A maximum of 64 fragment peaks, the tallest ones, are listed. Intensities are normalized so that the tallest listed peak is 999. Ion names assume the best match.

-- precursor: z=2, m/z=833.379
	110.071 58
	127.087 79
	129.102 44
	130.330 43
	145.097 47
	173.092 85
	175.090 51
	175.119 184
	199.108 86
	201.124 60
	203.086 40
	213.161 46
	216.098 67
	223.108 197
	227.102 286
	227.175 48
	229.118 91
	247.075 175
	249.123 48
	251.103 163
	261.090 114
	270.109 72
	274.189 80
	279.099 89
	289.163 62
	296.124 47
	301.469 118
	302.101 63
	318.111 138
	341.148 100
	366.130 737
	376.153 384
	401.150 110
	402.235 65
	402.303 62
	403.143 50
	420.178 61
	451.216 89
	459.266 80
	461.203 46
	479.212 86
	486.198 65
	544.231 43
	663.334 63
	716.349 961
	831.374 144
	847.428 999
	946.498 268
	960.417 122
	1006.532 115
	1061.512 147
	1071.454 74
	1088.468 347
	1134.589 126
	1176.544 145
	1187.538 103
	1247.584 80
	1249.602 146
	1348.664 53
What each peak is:
- y1, 175.119
- a2, 223.108
- b2, 251.103
- y2, 289.163
- b3, 366.130
- a4, 451.216
- y4, 459.266
- b4-H2O, 461.203
- b4, 479.212
- y6, 716.349
- y7, 831.374
- y8, 960.417
- y9-NH3, 1071.454
- y9, 1088.468
- y10, 1187.538
Proposed peptide: SYDLVQEDPC[+57.0215]GLNR (secure, 99%)
Molecular formula: C69H108N20O26S | Monoisotopic mass: 1664.7464 Da | Explained intensity: 40% | Bonds covered: 10 of 13 | Neutral mass: 1664.743 Da

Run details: The sample under study is from Sus scrofa domesticus. Proteins were proteolysed with trypsin. Fragmentation: HCD; instrument: Q Exactive HF.